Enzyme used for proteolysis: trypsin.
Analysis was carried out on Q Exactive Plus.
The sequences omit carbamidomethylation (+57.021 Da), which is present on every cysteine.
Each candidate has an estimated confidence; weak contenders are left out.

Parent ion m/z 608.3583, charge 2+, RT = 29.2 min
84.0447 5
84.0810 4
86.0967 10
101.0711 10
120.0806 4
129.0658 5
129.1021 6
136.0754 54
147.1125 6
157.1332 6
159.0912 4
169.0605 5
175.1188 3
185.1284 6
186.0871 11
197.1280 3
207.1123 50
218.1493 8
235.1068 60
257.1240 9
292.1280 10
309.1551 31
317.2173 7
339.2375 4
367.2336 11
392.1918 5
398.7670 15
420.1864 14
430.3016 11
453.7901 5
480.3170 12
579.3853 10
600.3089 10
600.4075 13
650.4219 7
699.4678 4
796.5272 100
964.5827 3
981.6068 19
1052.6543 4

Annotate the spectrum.
imm(Q-NH3) = 84.0447, imm(K-NH3) = 84.0810, imm(L/I) = 86.0967, imm(Q) = 101.0711, int AG = 129.0658, y1-H2O = 129.1021, imm(Y) = 136.0754, y1 = 147.1125, int GQ = 186.0871, int PV = 197.1280, a2 = 207.1123, y2 = 218.1493, b2 = 235.1068, int AGQ = 257.1240, b3 = 292.1280, y3 = 317.2173, int PVGI = 367.2336, a4 = 392.1918, y8(2+) = 398.7670, b4 = 420.1864, y4 = 430.3016, int PVGII = 480.3170, int PVGIIV = 579.3853, y6 = 600.4075, y7 = 699.4678, y8 = 796.5272, y10-NH3 = 964.5827, y10 = 981.6068

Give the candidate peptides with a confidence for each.
#1 YAGQPVGIIVAK	high, 99%

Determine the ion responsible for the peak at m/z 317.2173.
The signal at m/z 317.2173 corresponds to y3, namely the last 3 residues (VAK), charge 1+.

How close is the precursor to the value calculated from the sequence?
The error is -0.2 ppm relative to the theoretical m/z of 608.3584.